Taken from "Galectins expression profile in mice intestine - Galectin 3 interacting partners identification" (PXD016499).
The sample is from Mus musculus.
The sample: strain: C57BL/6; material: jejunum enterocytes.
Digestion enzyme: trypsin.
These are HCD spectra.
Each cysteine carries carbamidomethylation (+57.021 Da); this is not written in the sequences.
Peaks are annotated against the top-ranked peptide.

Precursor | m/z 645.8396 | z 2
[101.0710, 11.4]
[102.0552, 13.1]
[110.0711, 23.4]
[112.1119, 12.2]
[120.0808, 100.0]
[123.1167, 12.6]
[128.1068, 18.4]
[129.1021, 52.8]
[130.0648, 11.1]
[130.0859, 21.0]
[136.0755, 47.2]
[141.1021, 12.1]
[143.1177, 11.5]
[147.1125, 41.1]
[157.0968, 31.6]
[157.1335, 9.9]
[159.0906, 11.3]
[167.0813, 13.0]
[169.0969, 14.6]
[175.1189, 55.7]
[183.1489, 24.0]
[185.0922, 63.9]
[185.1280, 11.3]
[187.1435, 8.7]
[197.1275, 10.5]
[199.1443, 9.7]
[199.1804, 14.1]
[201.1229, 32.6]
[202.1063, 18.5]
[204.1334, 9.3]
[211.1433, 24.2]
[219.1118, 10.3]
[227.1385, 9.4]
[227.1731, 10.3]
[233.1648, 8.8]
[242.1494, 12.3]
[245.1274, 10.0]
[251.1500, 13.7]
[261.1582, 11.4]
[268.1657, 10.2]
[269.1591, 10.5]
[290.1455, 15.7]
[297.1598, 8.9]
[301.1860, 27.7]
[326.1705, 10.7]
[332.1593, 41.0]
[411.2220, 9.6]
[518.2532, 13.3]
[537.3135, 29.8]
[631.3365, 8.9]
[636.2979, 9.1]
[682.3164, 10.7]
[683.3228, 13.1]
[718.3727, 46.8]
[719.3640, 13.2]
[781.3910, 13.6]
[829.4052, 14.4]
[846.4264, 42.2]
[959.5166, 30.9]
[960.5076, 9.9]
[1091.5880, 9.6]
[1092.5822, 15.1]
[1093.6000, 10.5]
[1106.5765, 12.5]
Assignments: y1+ +R 175.1189; y2+ +D 290.1455; y4+ +VE 518.2532; y5+ +L 631.3365; y6+ +S 718.3727; y7+ +Q 846.4264; y8+ +L 959.5166; y9+ +F 1106.5765; b2+ +(ac)-AA 185.0922; b3+ +F 332.1593; y7-NH3+ 829.4052; b2-H2O+ 167.0813; a2+ 157.0968; imm Q 101.0710; imm E 102.0552; imm F 120.0808
Best candidate: (ac)-AAFLQSLVEDR (confidence 0.80)
Observed mass: 1289.665 Da